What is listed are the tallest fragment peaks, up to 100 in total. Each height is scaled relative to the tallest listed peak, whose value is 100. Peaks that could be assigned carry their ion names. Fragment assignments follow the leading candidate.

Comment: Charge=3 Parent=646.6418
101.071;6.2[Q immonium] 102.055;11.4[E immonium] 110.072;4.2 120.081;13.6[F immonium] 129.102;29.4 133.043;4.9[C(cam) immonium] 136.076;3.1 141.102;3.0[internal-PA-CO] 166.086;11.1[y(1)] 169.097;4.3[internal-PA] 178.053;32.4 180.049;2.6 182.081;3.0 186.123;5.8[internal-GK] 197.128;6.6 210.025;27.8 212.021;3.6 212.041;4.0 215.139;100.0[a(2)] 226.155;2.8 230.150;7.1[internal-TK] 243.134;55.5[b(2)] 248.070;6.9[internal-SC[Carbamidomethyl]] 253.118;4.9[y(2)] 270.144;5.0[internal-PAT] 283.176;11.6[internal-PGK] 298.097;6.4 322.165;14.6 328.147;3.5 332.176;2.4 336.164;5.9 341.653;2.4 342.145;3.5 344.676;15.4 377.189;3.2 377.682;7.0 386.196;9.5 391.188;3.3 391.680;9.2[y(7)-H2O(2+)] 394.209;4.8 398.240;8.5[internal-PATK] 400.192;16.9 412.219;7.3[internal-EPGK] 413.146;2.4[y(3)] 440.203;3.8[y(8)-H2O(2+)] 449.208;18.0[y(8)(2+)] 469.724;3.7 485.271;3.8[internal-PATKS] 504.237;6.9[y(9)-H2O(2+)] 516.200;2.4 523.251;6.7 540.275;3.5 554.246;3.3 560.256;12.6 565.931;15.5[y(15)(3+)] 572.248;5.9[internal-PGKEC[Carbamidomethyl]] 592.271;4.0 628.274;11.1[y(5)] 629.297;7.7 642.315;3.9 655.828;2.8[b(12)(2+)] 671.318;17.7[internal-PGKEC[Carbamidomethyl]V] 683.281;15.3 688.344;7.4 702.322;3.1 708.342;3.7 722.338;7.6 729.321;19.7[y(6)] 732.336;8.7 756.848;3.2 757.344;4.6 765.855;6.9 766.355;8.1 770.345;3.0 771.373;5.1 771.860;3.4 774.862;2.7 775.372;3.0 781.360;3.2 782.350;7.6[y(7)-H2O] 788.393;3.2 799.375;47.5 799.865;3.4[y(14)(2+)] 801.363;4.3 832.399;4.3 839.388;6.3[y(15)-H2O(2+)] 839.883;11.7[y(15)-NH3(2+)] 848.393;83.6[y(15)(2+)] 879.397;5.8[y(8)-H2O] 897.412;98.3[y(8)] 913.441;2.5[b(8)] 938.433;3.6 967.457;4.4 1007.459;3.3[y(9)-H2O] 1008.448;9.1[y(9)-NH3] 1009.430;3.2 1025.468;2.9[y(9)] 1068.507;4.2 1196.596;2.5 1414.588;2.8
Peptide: LEPGKEC[Carbamidomethyl]VQPATKSC[Carbamidomethyl]SF
Est. probability: 0.99
Lower-ranked matches: -
Modifications: carbamidomethylation on C7 and carbamidomethylation on C15 | Precursor error: +0.7 ppm | Intensity explained: 59% | Taxon: Homo sapiens | Observed mass: 1936.904 Da | Order not fixed by the main ion series: L1-E2, G4-V8, P10-A11, K13-S14

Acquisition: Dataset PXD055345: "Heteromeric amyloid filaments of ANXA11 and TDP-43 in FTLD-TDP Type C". Sample species: Homo sapiens. Sample conditions: material: prefrontal cortex, sarkosyl-insoluble filament extract; clinical group: FTLD-TDP type C; extract: sarkosyl-insoluble, chymotrypsin digest; fraction: 2. Peptides were generated by digestion with chymotrypsin. Instrument: Q Exactive Plus; fragmentation: HCD.